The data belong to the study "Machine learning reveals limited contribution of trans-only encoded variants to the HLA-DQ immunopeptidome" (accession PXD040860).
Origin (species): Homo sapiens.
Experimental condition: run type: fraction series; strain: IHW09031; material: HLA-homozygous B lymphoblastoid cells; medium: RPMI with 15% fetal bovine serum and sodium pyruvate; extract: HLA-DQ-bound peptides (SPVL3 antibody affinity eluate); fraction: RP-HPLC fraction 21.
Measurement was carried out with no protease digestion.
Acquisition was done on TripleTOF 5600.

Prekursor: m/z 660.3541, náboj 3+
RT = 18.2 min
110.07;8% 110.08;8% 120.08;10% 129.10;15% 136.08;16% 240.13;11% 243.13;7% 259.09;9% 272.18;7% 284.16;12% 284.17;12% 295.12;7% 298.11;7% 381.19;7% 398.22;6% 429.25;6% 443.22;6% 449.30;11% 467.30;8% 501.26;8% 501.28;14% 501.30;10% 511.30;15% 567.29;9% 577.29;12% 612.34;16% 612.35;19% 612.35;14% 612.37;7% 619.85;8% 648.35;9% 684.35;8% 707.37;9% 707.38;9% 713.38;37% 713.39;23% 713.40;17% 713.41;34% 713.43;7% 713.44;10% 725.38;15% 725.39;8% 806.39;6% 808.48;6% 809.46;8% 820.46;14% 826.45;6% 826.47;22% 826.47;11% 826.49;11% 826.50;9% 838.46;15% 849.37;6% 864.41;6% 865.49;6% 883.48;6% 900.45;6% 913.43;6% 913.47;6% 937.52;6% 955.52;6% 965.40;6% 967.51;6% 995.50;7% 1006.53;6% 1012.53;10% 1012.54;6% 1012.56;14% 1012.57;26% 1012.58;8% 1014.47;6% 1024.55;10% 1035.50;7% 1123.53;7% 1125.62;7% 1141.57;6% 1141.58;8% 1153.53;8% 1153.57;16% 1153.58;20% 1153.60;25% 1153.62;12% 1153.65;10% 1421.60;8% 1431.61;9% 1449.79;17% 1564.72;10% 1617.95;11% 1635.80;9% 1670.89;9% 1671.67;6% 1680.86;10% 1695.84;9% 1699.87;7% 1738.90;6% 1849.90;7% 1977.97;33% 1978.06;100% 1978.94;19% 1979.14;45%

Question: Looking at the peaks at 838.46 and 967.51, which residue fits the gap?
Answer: The difference is 129.05, which corresponds to glutamate (E), residue mass 129.04.

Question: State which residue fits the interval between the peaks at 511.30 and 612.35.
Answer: A gap of 101.05 fits threonine (T), residue mass 101.05.

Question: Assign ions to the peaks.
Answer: 713.39 -> y6+; 612.35 -> y5+; 1153.57 -> b10+; 511.30 -> y4+; 838.46 -> b7+; 129.10 -> y1-H2O+; 820.46 -> b7-H2O+; 284.17 -> y2+; 577.29 -> b10++; 240.13 -> b2+; 826.47 -> y7+; 1024.55 -> b9+; 707.37 -> b6-H2O+; 1695.84 -> b15+; 684.35 -> b12++; 110.07 -> imm H; 1141.58 -> y10+; 467.30 -> b4+; 809.46 -> y7-NH3+; 725.39 -> b6+; 381.19 -> y3-NH3+; 995.50 -> y9-NH3+; 937.52 -> y8-H2O+; 398.22 -> y3+; 1012.54 -> y9+; 1006.53 -> b9-H2O+; 967.51 -> b8+; 955.52 -> y8+; 808.48 -> y7-H2O+; 806.39 -> y14++

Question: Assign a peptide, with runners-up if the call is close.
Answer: [Gln->pyro-Glu]-QKKVEELEGEITTLNHK (99%)